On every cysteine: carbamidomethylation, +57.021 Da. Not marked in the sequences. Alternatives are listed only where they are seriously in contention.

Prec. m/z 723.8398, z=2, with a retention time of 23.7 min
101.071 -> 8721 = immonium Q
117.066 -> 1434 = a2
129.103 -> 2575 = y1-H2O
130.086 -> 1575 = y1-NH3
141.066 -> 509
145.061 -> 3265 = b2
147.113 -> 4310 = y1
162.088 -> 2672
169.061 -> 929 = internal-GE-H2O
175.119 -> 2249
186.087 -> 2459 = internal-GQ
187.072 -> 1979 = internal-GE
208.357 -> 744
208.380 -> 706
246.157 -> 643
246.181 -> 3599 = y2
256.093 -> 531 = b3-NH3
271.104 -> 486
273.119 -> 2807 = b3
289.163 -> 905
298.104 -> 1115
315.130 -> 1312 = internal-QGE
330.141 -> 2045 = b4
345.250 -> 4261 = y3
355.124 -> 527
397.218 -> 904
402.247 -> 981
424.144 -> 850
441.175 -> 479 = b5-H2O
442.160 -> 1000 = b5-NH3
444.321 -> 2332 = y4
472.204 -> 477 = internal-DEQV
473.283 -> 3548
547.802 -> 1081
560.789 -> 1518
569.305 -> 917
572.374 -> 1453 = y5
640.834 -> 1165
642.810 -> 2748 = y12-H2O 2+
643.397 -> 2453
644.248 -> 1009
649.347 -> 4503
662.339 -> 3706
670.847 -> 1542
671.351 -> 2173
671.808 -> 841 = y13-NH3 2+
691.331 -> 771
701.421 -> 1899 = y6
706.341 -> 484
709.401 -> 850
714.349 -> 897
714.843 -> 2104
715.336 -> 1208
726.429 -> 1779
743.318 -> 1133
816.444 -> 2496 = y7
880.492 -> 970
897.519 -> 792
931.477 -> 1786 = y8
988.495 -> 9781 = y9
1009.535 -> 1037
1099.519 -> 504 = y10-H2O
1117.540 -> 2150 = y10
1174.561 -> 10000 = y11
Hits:
  SGQGEGDDEQVVVK, almost certain, 99%
Theoretical neutral mass: 1445.6634 Da
Share of listed intensity explained: 62%
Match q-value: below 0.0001
Observed mass: 1445.665 Da
Residues the ladder does not order: S1-G2

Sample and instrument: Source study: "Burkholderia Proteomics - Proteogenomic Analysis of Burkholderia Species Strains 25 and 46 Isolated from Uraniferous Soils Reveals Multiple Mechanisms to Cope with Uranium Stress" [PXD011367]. Sample origin: Burkholderia sp. H5.7(2011). Sample details: strain: SRS-46; genome: SAMN08567954; material: cells; treatment: untreated (no uranium); dose: 0 µM uranium; time: 1 day; medium: 4 M medium with 0.04% yeast extract. The protein sample was treated with trypsin for digestion. Recorded on Q Exactive.